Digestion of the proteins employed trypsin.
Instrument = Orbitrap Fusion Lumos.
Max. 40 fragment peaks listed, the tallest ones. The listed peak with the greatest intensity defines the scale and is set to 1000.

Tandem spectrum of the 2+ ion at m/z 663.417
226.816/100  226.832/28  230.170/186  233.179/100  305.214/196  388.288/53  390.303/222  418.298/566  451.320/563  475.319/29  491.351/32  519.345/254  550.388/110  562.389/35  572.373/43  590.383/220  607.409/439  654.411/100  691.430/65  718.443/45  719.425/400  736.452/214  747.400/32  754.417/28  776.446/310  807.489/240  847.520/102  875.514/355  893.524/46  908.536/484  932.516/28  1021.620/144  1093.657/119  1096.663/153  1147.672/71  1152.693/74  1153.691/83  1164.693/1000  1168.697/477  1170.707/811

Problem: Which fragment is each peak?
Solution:
m/z 305.21: tag ion
m/z 390.30: a_1
m/z 418.30: b_1
m/z 451.32: y_1
m/z 491.35: a_2
m/z 519.35: b_2
m/z 550.39: y_2
m/z 562.39: a_3
m/z 572.37: b_3-18
m/z 590.38: b_3
m/z 607.41: y_3
m/z 654.41: parent-18^2+
m/z 691.43: a_4
m/z 718.44: y_4-18
m/z 719.43: b_4
m/z 736.45: y_4
m/z 776.45: b_5
m/z 807.49: y_5
m/z 847.52: a_6
m/z 875.51: b_6
m/z 908.54: y_6

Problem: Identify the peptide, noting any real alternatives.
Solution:
1. (+304.21)-LTAEGVK(+304.21) | 0.99

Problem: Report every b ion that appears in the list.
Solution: b1, b2, b3, b4, b5 and b6.